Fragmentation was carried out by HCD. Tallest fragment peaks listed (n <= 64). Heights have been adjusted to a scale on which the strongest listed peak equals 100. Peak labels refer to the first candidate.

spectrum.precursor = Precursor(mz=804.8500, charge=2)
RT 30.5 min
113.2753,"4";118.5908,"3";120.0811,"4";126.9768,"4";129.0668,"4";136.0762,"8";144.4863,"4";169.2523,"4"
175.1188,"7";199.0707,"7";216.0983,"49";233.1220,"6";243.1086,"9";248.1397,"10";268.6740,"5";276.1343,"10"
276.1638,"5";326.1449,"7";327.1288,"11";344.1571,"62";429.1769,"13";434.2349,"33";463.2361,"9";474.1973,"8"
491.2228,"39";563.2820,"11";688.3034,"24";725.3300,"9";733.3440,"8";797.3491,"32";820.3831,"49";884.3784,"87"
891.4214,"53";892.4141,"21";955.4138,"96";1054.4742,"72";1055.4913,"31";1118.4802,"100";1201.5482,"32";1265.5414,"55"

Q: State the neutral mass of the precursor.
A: It is 1607.685 Da, since (m/z − 1.00728) × 2 gives that value.

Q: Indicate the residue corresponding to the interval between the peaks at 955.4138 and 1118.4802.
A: The match is tyrosine (Y): gap 163.0664, residue mass 163.0633.

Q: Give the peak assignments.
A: 175.1188 [y1 +R], 276.1638 [y2 +T], 434.2349 [y4 +GT], 563.2820 [y5 +E], 797.3491 [y7 +SM[Oxidation]], 884.3784 [y8 +S], 955.4138 [y9 +A], 1118.4802 [y10 +Y], 1265.5414 [y11 +F], 216.0983 [b2 +TN], 344.1571 [b3 +Q], 491.2228 [b4 +F], 725.3300 [b6 +YA], 733.3440 [y7-CH4SO], 820.3831 [y8-CH4SO], 891.4214 [y9-CH4SO], 1054.4742 [y10-CH4SO], 1201.5482 [y11-CH4SO], 688.3034 [y12-H2O 2+], 199.0707 [b2-NH3], 326.1449 [b3-H2O], 327.1288 [b3-NH3], 474.1973 [b4-NH3], 243.1086 [NQ internal], 248.1397 [QF-CO internal], 276.1343 [QF internal], 120.0811 [imm F], 136.0762 [imm Y]

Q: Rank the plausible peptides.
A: TNQFYASSM[Oxidation]EGTTR
Certainty: confident, 99%

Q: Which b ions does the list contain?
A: b2, b3, b4 and b6.

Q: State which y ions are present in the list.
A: y1, y2, y4, y5, y7, y8, y9, y10 and y11.